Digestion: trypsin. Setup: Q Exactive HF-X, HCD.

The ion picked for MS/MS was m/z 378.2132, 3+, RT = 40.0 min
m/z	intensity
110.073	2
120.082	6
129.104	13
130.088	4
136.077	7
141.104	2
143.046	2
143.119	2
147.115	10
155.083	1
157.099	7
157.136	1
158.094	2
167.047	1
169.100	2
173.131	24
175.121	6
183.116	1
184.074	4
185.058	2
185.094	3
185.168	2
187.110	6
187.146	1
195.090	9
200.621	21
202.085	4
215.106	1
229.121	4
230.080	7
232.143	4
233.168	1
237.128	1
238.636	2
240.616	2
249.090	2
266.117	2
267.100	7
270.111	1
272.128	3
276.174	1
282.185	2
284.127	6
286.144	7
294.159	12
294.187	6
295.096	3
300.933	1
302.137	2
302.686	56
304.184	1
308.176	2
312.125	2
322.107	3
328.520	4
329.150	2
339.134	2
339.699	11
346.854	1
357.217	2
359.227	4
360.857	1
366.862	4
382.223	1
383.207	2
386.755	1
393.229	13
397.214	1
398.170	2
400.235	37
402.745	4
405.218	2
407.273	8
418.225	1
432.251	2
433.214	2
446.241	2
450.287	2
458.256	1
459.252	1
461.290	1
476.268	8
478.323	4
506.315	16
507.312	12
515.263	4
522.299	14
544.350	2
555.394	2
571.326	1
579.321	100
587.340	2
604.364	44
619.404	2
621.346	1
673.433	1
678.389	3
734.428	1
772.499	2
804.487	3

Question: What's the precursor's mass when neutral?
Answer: 1131.618 Da = 3 × (m/z − 1.00728).

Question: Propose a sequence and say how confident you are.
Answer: NDVSIPGFRK, 0.98

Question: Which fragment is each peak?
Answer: 120.08: immonium F; 129.10: y1-H2O; 130.09: y1-NH3; 147.12: y1; 202.09: a2; 230.08: b2; 284.13: DVS-H2O internal; 302.14: DVS internal; 302.69: y5^2+; 312.13: b3-NH3; 329.15: b3; 359.23: y6^2+; 398.17: b4-H2O; 402.75: y7^2+; 450.29: y3; 458.26: PGFR internal; 507.31: y4; 587.34: y5-NH3; 604.36: y5; 804.49: y7

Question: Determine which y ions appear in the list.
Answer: y1, y3, y4, y5, y6 and y7.

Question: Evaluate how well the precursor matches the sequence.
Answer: The mass error is +12.4 ppm, as the calculated m/z is 378.2085.

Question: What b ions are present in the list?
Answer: b2 and b3.